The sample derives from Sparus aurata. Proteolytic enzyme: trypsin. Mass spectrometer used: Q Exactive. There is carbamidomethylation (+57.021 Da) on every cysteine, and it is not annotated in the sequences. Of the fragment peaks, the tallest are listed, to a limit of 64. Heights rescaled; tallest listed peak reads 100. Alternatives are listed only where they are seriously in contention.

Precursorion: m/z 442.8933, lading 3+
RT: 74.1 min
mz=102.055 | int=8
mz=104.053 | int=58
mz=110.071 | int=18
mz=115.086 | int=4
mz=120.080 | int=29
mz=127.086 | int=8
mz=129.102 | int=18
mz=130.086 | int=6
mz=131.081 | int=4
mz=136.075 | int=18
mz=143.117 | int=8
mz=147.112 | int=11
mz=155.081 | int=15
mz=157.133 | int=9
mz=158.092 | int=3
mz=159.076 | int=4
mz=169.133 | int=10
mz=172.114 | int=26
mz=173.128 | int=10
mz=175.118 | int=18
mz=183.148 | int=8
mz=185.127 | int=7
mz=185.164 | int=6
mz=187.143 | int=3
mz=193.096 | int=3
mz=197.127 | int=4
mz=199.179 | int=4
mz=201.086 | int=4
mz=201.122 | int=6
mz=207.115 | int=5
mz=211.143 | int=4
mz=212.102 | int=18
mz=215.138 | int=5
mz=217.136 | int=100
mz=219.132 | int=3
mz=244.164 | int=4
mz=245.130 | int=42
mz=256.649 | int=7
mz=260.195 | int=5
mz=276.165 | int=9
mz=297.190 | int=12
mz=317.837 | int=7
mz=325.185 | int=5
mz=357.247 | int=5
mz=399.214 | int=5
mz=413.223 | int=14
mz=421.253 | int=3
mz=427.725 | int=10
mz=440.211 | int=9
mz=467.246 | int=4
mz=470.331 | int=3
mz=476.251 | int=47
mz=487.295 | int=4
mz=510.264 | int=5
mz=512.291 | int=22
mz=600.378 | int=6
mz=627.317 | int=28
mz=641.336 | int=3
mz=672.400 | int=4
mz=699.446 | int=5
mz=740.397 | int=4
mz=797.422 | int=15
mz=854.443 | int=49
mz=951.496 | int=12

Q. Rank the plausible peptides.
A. MLMPGGIDVHTR
Match confidence: 99%

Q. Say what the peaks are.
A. 104.05: imm. M | 110.07: imm. H | 127.09: internal PG-CO | 155.08: internal PG | 158.09: y1-NH3 | 175.12: y1 | 207.12: y3 2+ | 212.10: internal PGG | 217.14: a2 | 245.13: b2 | 256.65: y4 2+ | 276.17: y2 | 317.84: y9 3+ | 325.19: internal PGGI | 399.21: y7 2+ | 413.22: y3 | 427.73: y8 2+ | 440.21: internal PGGID | 467.25: y9-H2O 2+ | 476.25: y9 2+ | 512.29: y4 | 627.32: y5 | 740.40: y6 | 797.42: y7 | 854.44: y8 | 951.50: y9